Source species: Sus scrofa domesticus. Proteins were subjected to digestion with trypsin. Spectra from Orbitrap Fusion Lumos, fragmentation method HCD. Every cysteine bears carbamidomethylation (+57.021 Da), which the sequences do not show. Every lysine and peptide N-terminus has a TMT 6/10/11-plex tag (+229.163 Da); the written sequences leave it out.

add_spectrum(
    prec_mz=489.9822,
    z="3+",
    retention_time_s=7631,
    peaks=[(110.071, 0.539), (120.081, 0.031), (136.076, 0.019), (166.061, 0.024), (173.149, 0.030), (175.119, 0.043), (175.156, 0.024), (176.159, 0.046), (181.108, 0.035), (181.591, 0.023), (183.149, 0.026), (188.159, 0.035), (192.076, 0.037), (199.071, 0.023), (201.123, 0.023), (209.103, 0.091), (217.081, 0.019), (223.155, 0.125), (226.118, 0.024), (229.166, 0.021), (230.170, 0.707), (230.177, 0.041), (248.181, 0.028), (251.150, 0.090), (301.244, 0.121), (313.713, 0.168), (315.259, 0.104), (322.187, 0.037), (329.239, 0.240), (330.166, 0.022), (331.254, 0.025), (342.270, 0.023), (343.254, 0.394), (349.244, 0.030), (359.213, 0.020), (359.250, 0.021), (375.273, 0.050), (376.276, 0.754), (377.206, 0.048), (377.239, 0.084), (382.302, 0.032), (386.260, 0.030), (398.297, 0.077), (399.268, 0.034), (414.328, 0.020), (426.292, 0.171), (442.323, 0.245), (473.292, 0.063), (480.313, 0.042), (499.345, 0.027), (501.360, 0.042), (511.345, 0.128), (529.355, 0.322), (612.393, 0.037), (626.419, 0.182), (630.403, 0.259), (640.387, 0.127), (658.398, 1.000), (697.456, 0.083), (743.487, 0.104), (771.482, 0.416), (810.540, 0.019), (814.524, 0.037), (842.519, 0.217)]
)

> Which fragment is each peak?
  376.28 y1
  626.42 y3
  313.71 y3^2
  697.46 y4
  810.54 y5
  329.24 b1
  442.32 b2
  529.36 b3
  658.40 b4
  771.48 b5
  842.52 b6
  359.25 y1-NH3
  511.35 b3-H2O
  640.39 b4-H2O
  301.24 a1
  414.33 a2
  501.36 a3
  630.40 a4
  743.49 a5
  814.52 a6
  181.11 int. AH-CO
  199.07 int. SE-H2O
  201.12 int. LS
  209.10 int. AH
  217.08 int. SE
  223.16 int. HL-CO
  251.15 int. HL
  322.19 int. LAH
  330.17 int. LSE
  110.07 immonium H
  230.17 whole tag

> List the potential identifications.
VLSELAHLK - 99%

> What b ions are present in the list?
b1, b2, b3, b4, b5 and b6.

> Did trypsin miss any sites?
No missed cleavages.

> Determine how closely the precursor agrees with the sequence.
With a calculated m/z of 489.9815, the error comes to +1.4 ppm.